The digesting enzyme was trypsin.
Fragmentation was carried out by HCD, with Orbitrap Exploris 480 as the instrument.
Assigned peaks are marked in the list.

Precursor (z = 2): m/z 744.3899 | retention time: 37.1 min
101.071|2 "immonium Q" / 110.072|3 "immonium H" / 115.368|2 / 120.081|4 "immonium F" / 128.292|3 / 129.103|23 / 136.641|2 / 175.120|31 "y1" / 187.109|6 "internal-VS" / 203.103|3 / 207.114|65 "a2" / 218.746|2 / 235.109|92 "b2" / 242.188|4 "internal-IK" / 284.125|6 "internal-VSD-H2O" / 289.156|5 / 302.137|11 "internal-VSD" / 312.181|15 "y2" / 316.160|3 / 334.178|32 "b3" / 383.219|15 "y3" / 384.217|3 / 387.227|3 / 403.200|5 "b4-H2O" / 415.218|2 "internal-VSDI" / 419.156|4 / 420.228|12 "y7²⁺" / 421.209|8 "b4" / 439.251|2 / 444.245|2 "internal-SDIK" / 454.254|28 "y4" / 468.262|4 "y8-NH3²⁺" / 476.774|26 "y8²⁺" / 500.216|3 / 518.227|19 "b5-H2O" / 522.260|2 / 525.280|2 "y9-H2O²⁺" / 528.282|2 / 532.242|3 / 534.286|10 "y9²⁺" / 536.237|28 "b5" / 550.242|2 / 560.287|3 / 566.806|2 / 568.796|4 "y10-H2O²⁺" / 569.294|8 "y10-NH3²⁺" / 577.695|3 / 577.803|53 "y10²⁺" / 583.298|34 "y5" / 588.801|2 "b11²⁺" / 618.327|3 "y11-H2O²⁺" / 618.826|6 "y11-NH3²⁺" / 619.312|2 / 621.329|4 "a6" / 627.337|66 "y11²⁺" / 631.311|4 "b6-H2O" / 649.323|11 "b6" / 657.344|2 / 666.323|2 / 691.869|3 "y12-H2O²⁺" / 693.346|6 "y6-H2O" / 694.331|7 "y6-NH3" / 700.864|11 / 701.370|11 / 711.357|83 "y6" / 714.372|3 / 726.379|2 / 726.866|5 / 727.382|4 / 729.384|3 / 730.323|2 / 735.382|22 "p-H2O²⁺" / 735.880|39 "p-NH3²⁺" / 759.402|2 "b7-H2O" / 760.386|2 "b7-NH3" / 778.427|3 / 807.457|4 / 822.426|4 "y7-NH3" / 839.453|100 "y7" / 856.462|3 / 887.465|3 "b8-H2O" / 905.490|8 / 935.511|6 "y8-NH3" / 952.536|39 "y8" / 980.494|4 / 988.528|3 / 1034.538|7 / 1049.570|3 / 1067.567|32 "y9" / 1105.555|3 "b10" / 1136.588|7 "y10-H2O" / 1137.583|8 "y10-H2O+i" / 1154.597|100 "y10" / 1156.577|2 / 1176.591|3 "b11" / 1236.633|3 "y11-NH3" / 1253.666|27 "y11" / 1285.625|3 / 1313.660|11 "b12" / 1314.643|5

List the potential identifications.
SFVSDIKQEAAHR (99%)

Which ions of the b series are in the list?
b2, b3, b4, b5, b6, b10, b11 and b12.

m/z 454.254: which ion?
m/z 454.254 is labelled y4, which refers to the last 4 residues (AAHR), charge 1+.